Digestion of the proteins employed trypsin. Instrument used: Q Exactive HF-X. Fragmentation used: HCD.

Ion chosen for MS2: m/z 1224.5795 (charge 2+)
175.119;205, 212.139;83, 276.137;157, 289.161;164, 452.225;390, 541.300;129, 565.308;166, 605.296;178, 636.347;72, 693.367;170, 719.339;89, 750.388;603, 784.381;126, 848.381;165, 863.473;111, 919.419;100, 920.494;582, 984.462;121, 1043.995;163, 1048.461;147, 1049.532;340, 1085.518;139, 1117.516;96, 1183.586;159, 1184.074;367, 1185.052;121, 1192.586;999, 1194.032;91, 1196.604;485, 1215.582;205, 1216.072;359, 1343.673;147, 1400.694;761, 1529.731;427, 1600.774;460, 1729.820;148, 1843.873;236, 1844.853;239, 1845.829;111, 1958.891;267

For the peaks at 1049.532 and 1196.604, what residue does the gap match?
The observed gap, 147.072, agrees with the residue mass of phenylalanine (F), 147.068.

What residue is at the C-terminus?
Arginine [R].

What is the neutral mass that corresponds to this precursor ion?
The calculation (m/z − 1.00728) × 2 returns 2447.144 Da.

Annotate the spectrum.
y1 +R 175.119; y2 +N 289.161; y3 +Y 452.225; y4 +I 565.308; y5 +A 636.347; y6 +G 693.367; y7 +G 750.388; y8 +L 863.473; y9 +G 920.494; y10 +E 1049.532; y11 +F 1196.604; y12 +F 1343.673; y13 +G 1400.694; y14 +E 1529.731; y15 +A 1600.774; y16 +E 1729.820; y17 +N 1843.873; y18 +D 1958.891; y19(2+) +K 1043.995; y20(2+) +M(+15.99) 1117.516; b5 605.296; b6 +N 719.339; b7 +E 848.381; b8 +A 919.419; b9 +E 1048.461; y20-64(2+) 1085.518; b5-64 541.300; b7-64 784.381; b9-64 984.462; precursor-64(2+) 1192.586; precursor-18(2+) 1215.582; precursor-17(2+) 1216.072; int M(+15.99)K 276.137

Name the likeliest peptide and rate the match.
LTM(+15.99)KDNEAEGFFEGLGGAIYNR [0.99]

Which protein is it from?
Asn/thr-rich large protein family protein (Esi_0024_0055, D8LJ44), residues 204 to 225.